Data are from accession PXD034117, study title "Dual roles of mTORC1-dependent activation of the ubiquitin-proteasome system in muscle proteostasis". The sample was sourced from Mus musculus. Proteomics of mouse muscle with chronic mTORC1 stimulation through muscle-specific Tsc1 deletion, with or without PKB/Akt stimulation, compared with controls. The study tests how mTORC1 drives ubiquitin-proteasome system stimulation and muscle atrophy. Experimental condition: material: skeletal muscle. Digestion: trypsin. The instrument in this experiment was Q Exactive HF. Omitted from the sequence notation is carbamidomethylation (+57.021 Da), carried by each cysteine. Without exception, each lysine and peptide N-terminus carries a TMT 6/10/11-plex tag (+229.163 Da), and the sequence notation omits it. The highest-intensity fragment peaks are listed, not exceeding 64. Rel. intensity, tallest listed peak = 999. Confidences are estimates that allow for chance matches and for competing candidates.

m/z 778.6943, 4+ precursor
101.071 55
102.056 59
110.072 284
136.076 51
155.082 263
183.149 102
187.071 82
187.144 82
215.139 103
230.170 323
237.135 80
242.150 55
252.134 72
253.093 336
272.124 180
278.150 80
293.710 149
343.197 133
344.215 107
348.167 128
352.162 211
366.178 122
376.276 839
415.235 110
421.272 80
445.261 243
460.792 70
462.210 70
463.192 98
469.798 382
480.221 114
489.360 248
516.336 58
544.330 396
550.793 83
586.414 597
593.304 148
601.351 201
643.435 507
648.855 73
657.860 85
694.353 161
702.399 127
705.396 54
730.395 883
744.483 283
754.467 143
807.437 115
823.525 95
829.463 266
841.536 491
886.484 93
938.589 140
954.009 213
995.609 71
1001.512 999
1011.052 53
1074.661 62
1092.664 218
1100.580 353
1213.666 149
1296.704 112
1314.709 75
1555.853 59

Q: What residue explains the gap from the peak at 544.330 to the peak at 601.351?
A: They sit 57.021 apart, and that matches glycine (G) (residue mass 57.021).

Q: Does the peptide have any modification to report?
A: Modifications to report: none.

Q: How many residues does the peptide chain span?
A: Length: 26 residues.

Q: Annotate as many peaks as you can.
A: 376.276: y1 +K; 489.360: y2 +I; 586.414: y3 +P; 293.710: y3++; 643.435: y4 +G; 744.483: y5 +T; 841.536: y6 +P; 421.272: y6++; 938.589: y7 +P; 469.798: y7++; 995.609: y8 +G; 1092.664: y9 +P; 344.215: b1 +N; 445.261: b2 +T; 544.330: b3 +V; 601.351: b4 +G; 730.395: b5 +E; 829.463: b6 +V; 886.484: b7 +G; 1001.512: b8 +D; 1100.580: b9 +V; 1213.666: b10 +I; 1314.709: b11 +T; 1555.853: b13 +IQ; 954.009: b16++ +VHD; 823.525: y6-H2O; 460.792: y7-H2O++; 1074.661: y9-H2O; 1296.704: b11-H2O; 516.336: a3; 702.399: a5; 155.082: int(PG); 187.071: int(GE); 187.144: int(IT-CO); 215.139: int(IT); 237.135: int(VH); 242.150: int(IQ); 252.134: int(PGP); 253.093: int(HD); 272.124: int(VGD); 343.197: int(TIQ); 352.162: int(VHD); 366.178: int(HDI); 480.221: int(QVHD); 101.071: imm(Q); 102.056: imm(E); 110.072: imm(H); 230.170: whole tag

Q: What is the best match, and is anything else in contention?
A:
- NTVGEVGDVITIQVHDIPGPPTGPIK (prob. 99%)

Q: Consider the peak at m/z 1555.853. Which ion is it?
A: The signal at m/z 1555.853 is annotated b13: the first 13 residues (NTVGEVGDVITIQ), charge 1+.

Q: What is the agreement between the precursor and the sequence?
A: +3.2 ppm, based on a calculated m/z of 778.6918.